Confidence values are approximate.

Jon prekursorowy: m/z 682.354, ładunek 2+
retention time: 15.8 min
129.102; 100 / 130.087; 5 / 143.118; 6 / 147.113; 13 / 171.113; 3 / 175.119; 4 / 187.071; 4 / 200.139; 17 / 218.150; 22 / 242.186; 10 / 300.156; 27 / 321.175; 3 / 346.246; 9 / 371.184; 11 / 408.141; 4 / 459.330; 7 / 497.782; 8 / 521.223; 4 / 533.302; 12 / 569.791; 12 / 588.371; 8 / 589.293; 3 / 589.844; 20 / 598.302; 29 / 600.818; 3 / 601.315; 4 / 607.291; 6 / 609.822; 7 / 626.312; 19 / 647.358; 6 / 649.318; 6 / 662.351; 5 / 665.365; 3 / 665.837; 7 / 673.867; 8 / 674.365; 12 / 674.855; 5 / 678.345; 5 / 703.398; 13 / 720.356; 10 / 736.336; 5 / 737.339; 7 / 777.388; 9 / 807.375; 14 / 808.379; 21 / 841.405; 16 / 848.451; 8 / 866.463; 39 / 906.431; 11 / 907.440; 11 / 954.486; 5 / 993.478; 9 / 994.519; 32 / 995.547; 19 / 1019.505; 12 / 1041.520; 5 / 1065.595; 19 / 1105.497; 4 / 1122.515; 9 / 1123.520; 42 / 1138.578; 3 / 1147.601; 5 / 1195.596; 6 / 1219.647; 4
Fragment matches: y1 = 175.119, y5 = 607.291, y6 = 736.336, y7 = 807.375, y9 = 993.478, y10 = 1122.515, b2 = 242.186, y10-NH3 = 1105.497
Assignment: LKESVAENFNGR (confidence 90%)
Explained intensity: 8%; Cleavages seen: 6 of 11; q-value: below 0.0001; From protein: Glucose-methanol-choline oxidoreductase (Celly_1667, F0RAT5); Protein positions: 196-207; Protein's organism: Cellulophaga lytica; Residues whose order the peaks leave open: L1-K2, S4-V5, N8-G11

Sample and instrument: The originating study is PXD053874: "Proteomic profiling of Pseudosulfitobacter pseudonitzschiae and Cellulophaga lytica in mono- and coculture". The study's record names Cellulophaga lytica and Pseudosulfitobacter pseudonitzschiae. The sample: material: cells from agar colonies; medium: RMAR agar (1.2% agar). Protein cleavage by trypsin. Spectra were acquired by HCD fragmentation; the instrument was Orbitrap Exploris 480.